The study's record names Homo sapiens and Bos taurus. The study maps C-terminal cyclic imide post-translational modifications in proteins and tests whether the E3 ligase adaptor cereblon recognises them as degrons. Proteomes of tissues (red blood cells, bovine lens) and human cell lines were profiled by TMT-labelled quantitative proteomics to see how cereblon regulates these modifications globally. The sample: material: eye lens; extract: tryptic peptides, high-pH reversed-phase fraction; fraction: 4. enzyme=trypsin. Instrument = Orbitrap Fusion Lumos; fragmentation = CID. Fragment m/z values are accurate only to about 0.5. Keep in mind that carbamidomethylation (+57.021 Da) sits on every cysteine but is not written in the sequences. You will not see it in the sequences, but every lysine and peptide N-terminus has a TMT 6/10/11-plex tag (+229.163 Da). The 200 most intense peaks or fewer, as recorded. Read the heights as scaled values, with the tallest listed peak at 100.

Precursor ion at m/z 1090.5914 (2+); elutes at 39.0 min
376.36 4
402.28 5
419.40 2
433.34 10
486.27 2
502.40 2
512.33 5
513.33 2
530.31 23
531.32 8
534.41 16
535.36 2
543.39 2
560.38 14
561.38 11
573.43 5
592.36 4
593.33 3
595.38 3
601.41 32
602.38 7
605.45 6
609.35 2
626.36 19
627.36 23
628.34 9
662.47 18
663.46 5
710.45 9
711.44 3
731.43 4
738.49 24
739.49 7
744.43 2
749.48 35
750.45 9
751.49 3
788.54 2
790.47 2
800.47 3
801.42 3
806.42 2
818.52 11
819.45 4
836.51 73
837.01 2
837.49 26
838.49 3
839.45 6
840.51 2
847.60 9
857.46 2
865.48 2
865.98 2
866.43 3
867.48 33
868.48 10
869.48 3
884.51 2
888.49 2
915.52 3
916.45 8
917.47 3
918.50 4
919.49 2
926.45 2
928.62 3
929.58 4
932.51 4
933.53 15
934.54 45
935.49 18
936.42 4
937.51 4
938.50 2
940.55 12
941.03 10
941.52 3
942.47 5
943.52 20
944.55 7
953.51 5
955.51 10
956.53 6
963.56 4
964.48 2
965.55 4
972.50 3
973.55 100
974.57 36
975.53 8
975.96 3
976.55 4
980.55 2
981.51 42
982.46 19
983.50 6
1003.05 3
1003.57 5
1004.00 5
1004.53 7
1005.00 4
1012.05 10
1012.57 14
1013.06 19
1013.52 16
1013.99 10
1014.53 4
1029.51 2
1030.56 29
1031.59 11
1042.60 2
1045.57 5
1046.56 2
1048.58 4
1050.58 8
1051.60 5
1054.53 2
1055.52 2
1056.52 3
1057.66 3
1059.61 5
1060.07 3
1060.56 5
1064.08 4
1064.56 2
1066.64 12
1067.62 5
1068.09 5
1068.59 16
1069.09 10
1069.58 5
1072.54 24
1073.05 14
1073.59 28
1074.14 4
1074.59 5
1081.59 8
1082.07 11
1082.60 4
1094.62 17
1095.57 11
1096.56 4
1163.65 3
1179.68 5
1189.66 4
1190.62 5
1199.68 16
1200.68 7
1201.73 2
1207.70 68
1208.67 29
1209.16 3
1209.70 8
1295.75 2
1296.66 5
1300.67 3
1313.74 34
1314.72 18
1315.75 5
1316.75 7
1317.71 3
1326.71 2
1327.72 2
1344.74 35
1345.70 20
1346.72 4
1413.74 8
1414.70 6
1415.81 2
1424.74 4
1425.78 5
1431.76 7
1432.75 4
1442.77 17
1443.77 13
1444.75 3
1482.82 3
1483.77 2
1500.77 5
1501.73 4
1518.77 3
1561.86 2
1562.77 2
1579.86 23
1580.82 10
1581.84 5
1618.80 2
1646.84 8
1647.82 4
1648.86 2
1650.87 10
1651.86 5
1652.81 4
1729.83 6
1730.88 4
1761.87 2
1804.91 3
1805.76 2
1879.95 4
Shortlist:
1. ATQAHENIIHSSGATGK [99%]
Modifications: only the fixed ones; Formula: C87[13C]8H156N26[15N]2O30; Precursor error: -3.2 ppm; Share of listed intensity explained: 57%; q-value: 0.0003; Taxon: Bos taurus; Precursor neutral mass: 2179.168 Da; Stretches of unproven order: none
Peak assignments: 973.55 -> y8; 836.51 -> y7; 1207.70 -> b9; 981.51 -> b7; 974.57 -> y8+i; 749.48 -> y6; 1344.74 -> b10; 1313.74 -> y11; 867.48 -> b6; 601.41 -> b4; 1208.67 -> b9+i; 738.49 -> b5; 1579.86 -> y13; 530.31 -> b3; 1345.70 -> b10+i; 982.46 -> b7+i; 1314.72 -> y11+i; 662.47 -> y5; 1442.77 -> y12; 1094.62 -> b8; 534.41 -> y3; 1199.68 -> y10; 1068.59 -> y9-H2O; 1443.77 -> y12+i; 940.55 -> y16²⁺; 1066.64 -> a8; 1095.57 -> b8+i; 818.52 -> y7-H2O; 1580.82 -> y13+i; 955.51 -> y8-H2O; 1650.87 -> y14; 433.34 -> y2; 868.48 -> b6+i; 750.45 -> y6+i; 710.45 -> a5; 1413.74 -> b11-H2O; 1081.59 -> parent-H2O²⁺; 1646.84 -> b14; 531.32 -> b3+i; 739.49 -> b5+i; 1431.76 -> b11; 602.38 -> b4+i; 1200.68 -> y10+i; 839.45 -> a6; 605.45 -> y4; 663.46 -> y5+i; 1651.86 -> y14+i; 1190.62 -> b9-NH3; 573.43 -> a4; 512.33 -> b3-H2O; 1500.77 -> b12-H2O; 1425.78 -> y12-NH3; 953.51 -> a7; 402.28 -> b2; 1879.95 -> y16; 376.36 -> y1; 731.43 -> y6-H2O; 1647.82 -> b14+i; 963.56 -> b7-H2O; 1432.75 -> b11+i; 1189.66 -> b9-H2O; 1518.77 -> b12; 1804.91 -> b16; 535.36 -> y3+i; 1327.72 -> b10-NH3; 502.40 -> a3; 1326.71 -> b10-H2O; 1295.75 -> y11-H2O; 1561.86 -> y13-H2O; 1805.76 -> b16+i